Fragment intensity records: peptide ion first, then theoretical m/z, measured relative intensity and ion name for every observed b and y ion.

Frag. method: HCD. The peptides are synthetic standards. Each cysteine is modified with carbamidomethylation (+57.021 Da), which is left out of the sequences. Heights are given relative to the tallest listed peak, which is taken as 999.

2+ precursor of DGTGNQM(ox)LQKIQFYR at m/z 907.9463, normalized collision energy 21
175.119 95 y1
338.182 56 y2
485.251 117 y3
613.309 209 y4
726.393 172 y5
742.888 40 y11²⁺
771.398 88 y12²⁺
821.922 42 y13²⁺
850.433 999 y14²⁺
854.488 125 y6
982.547 130 y7
1095.631 43 y8
1202.583 51 b11

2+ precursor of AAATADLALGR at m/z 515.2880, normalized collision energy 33
143.081 688 b2
175.119 90 y1
214.119 253 b3
232.140 148 y2
315.166 124 b4
345.224 194 y3
358.208 10 y7²⁺
386.203 17 b5
408.732 18 y8²⁺
416.262 440 y4
444.251 18 y9²⁺
501.230 13 b6
529.346 614 y5
614.314 11 b7
644.373 910 y6
715.410 999 y7
798.436 42 b9
816.457 841 y8
887.495 590 y9
958.532 34 y10

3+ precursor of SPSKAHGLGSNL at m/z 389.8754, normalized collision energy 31
132.102 693 y1
185.092 898 b2
272.124 205 b3
333.172 470 b7²⁺
389.714 338 b8²⁺
390.198 312 y4
418.225 999 b9²⁺
461.741 438 b10²⁺
665.337 267 b7
835.442 259 b9

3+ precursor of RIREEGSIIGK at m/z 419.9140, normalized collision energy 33
147.113 295 y1
204.134 420 y2
213.650 20 b3²⁺
270.192 19 b2
278.172 21 b4²⁺
317.218 64 y3
342.693 86 b5²⁺
371.204 84 b6²⁺
414.720 999 b7²⁺
471.262 719 b8²⁺
527.804 184 b9²⁺
556.315 181 b10²⁺
574.356 24 y6
741.400 21 b6
828.432 35 b7
941.516 101 b8

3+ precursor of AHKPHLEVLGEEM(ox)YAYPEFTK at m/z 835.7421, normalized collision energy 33
147.113 105 y1
209.103 657 b2
248.160 137 y2
337.198 67 b3
342.701 37 b6²⁺
395.229 280 y3
407.222 151 b7²⁺
434.251 67 b4
456.756 155 b8²⁺
513.298 60 b9²⁺
524.271 52 y4
541.809 77 b10²⁺
571.310 49 b5
606.330 134 b11²⁺
621.324 999 y5
670.852 160 b12²⁺
744.369 118 b13²⁺
784.388 402 y6
813.437 114 b7
855.425 236 y7
912.505 103 b8
1018.488 185 y8
1025.589 91 b9
1082.611 52 b10
1165.523 43 y9
1211.653 74 b11
1480.630 48 y12

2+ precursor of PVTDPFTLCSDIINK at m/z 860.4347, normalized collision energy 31
147.113 234 y1
197.128 670 b2
261.156 365 y2
298.176 286 b3
374.240 139 y3
413.203 939 b4
654.337 331 y11²⁺
849.413 246 y7
871.456 173 b8
962.498 188 y8
1063.545 148 y9
1210.614 206 y10
1233.546 179 b11
1307.666 999 y11
1422.693 176 y12
1523.741 326 y13